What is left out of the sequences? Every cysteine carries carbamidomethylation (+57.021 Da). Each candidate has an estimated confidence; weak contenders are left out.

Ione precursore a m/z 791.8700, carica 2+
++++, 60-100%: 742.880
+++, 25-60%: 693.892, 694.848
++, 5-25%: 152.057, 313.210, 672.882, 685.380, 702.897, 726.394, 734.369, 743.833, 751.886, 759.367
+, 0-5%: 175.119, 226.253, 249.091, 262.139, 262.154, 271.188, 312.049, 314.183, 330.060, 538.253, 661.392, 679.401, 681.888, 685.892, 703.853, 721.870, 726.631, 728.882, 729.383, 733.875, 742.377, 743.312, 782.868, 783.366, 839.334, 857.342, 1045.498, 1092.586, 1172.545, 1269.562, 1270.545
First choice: KGQPEGAVYDFEDK
Confidence in the match: 60%
Precursor neutral mass: 1581.725 Da
Peak identities: 262.139 [y2+], 538.253 [y4+], 1269.562 [y11+], 314.183 [b3+], 1045.498 [b10+], 782.868 [precursor-H2O++], 783.366 [precursor-NH3++]

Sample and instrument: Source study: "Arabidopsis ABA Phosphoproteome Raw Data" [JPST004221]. Sampled organism(s): Arabidopsis thaliana. The sample: strain: Col-0; genotype: wild type; material: shoot; treatment: abscisic acid (ABA); dose: 50 µM; time: 90 min; extract: phosphopeptide enrichment (HAMMOC). Protease used: trypsin. Acquisition details: instrument Q Exactive, fragmentation HCD.